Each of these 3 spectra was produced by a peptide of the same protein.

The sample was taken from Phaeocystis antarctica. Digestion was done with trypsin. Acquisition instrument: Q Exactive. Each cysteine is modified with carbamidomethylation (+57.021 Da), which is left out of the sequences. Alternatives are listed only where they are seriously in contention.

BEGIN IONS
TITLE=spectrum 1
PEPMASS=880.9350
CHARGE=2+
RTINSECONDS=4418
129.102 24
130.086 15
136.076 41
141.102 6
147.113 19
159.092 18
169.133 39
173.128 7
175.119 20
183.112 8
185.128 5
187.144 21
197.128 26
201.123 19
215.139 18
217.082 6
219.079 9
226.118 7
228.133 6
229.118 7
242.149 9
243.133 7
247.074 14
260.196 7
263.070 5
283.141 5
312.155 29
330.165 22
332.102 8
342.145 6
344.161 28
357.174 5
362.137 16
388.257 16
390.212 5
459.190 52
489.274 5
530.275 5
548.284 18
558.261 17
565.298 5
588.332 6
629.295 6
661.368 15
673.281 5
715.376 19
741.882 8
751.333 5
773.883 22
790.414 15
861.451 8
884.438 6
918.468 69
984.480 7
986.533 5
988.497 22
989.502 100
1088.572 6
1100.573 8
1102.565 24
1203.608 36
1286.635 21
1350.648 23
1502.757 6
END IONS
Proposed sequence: VDPVM[Oxidation]DVAGAELCGALK
Certainty: 99%
Not ruled out: none found
Fragment annotation: 129.102 = y1-H2O, 130.086 = y1-NH3, 147.113 = y1, 169.133 = int(PV-CO), 185.128 = int(AL), 197.128 = int(PV), 215.139 = int(EL-CO), 228.133 = int(VAG), 242.149 = int(GAL), 243.133 = int(EL), 260.196 = y2, 263.070 = int(M[Oxidation]D), 312.155 = b3, 344.161 = int(PVM[Oxidation]), 362.137 = int(VM[Oxidation]D), 388.257 = y4, 459.190 = int(DPVM[Oxidation]), 548.284 = y5, 558.261 = b5, 629.295 = int(PVM[Oxidation]DVA), 661.368 = y6, 673.281 = b6, 741.882 = y15-CH4SO²⁺, 773.883 = y15²⁺, 790.414 = y7, 861.451 = y8, 918.468 = y9, 989.502 = y10, 1088.572 = y11, 1203.608 = y12, 1286.635 = y13-CH4SO, 1350.648 = y13

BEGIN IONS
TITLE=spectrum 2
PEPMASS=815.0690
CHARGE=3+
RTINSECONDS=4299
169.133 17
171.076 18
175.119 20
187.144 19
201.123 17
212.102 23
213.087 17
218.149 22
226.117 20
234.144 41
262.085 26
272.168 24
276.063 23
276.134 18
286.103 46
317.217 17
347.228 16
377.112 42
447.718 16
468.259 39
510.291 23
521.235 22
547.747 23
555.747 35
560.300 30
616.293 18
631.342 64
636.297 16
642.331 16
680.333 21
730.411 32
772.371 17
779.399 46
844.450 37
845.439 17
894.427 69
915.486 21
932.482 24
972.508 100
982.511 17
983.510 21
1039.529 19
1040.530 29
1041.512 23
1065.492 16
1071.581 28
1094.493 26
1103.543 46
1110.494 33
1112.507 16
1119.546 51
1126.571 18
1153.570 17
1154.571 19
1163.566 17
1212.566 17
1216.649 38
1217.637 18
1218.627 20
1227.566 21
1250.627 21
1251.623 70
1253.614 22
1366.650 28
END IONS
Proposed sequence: KGPNAPDVDM[Oxidation]SVLMGANVANEVAK
Certainty: 98%
Not ruled out: none found
Fragment annotation: 201.123 = y2-NH3, 212.102 = int(PN), 213.087 = int(PD), 218.149 = y2, 226.117 = b5-NH3²⁺, 317.217 = y3, 447.718 = b9²⁺, 468.259 = b5, 521.235 = b10²⁺, 555.747 = b11-H2O²⁺, 560.300 = y5, 631.342 = y6, 680.333 = b7, 730.411 = y7, 779.399 = b8, 844.450 = y8, 894.427 = b9, 915.486 = y9, 972.508 = y10, 1103.543 = y11, 1110.494 = b11-H2O, 1163.566 = b12-CH4SO, 1227.566 = b12
Looks chimeric with: TCDPNGPLMMYISK, charge 2, m/z 813.87; its peaks: 234.144 = y2, 262.085 = b2, 347.228 = y3, 377.112 = b3, 510.291 = y4, 772.371 = y6, 982.511 = y8, 1039.529 = y9, 1153.570 = y10, 1250.627 = y11

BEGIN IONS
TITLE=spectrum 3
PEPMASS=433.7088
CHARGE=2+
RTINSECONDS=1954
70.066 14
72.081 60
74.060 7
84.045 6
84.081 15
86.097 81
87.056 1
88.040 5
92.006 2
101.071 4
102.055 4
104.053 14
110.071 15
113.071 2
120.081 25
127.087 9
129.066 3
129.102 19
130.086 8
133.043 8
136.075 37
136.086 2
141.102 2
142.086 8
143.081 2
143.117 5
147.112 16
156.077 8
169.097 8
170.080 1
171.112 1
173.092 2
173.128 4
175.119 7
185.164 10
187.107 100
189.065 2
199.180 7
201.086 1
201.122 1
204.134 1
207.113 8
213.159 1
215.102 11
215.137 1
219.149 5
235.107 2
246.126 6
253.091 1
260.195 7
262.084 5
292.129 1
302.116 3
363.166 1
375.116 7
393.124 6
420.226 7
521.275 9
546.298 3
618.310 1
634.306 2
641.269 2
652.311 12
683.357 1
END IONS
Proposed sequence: DVMTCIK
Certainty: 98%
Not ruled out: none found
Fragment annotation: 72.081 = immonium V, 74.060 = immonium T, 84.081 = immonium K-NH3, 86.097 = immonium L/I, 88.040 = a1, 104.053 = immonium M, 129.102 = y1-H2O, 130.086 = y1-NH3, 133.043 = immonium C(cam), 147.112 = y1, 187.107 = a2, 215.102 = b2, 260.195 = y2, 262.084 = int(TC), 375.116 = int(MTC-H2O), 393.124 = int(MTC), 420.226 = y3, 521.275 = y4, 634.306 = y5-H2O, 652.311 = y5

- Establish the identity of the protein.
  Glycerol-3-phosphate dehydrogenase [NAD(+)] (PANT1444_LOCUS14174, A0A7S0EYM2).

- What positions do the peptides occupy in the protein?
  KGPNAPDVDMSVLMGANVANEVAK (168-191), VDPVMDVAGAELCGALK (221-237), DVMTCIK (342-348).

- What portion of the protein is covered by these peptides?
  Coverage 13% (48/380 residues).